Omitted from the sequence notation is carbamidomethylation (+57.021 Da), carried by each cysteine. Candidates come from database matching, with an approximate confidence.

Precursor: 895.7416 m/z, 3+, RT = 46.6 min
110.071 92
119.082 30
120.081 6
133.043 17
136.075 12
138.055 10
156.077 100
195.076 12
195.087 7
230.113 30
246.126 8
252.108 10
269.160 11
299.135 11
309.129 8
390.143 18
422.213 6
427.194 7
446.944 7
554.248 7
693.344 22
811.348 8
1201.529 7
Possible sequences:
1) TQCINGHINYPTCMLNHNTFIH (0.90)
Modifications: only the fixed ones | Precursor error: -0.6 ppm | Protein match: Complement factor H-related 1 (Cfhr1, Q61406) | Organism: Mus musculus | Measured neutral mass: 2684.203 Da | Order taken from the database: T1-Q2, I4-H7, I8-Y10, P11-F20
Peak identities:
110.071  imm. H
120.081  imm. F
133.043  imm. C(cam)
136.075  imm. Y
156.077  y1
195.087  internal-GH
230.113  b2
252.108  internal-NH
269.160  y2
309.129  internal-NGH
390.143  b3
422.213  internal-INGH
811.348  b7
1201.529  b10

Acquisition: Derived from Mus musculus. Experimental condition: strain: CD1; material: plasma; extract: heparin-bound fraction; health: normal pancreas. The sample was digested using trypsin. Acquisition was done on Q Exactive.